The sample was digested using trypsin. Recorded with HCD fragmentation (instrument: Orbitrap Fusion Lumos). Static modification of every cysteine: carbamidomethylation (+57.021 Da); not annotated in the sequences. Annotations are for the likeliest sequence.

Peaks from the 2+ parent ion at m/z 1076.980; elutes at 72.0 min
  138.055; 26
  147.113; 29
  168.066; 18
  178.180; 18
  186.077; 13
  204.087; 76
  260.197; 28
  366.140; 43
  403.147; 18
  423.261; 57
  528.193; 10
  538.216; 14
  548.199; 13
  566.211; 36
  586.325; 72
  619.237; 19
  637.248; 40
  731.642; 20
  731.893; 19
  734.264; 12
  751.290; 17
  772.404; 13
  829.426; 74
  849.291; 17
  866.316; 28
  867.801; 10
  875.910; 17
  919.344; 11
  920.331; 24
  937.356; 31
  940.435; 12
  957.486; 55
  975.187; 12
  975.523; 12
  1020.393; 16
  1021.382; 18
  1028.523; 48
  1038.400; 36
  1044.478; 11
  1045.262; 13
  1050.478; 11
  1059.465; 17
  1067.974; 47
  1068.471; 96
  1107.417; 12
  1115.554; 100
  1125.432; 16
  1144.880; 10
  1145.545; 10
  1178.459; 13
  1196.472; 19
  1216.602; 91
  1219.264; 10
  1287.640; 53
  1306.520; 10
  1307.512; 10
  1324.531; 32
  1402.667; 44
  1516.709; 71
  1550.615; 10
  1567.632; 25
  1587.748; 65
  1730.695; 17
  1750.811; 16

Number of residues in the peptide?
Peptide length = 19 residues.

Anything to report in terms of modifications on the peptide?
No, none.

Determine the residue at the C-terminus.
Lysine, written K.

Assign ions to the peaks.
1115.554: y9, 1068.471: parent-NH3(2+), 1216.602: y10, 829.426: y6, 586.325: y4, 1516.709: y13, 1587.748: y14, 423.261: y3, 957.486: y7, 1287.640: y11, 1028.523: y8, 1067.974: parent-H2O(2+), 1402.667: y12, 637.248: b6, 1038.400: b10, 566.211: b5, 1324.531: b13, 937.356: b9, 147.113: y1, 260.197: y2, 866.316: b8, 1567.632: b15, 920.331: b9-NH3, 619.237: b6-H2O, 1196.472: b12, 403.147: b4, 1021.382: b10-NH3, 849.291: b8-NH3, 751.290: b7, 875.910: y15(2+), 1730.695: b16, 1125.432: b11, 1020.393: b10-H2O, 1750.811: y15, 538.216: a5, 772.404: y5, 548.199: b5-H2O, 1178.459: b12-H2O, 734.264: b7-NH3, 1107.417: b11-H2O, 940.435: y16(2+), 919.344: b9-H2O, 1307.512: b13-NH3, 1550.615: b15-NH3, 1306.520: b13-H2O

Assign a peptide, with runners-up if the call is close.
GTDEYANDATSAQGWYYLK (confidence 0.99)

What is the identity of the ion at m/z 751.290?
The peak at m/z 751.290 is b7: the first 7 residues (GTDEYAN), charge 1+.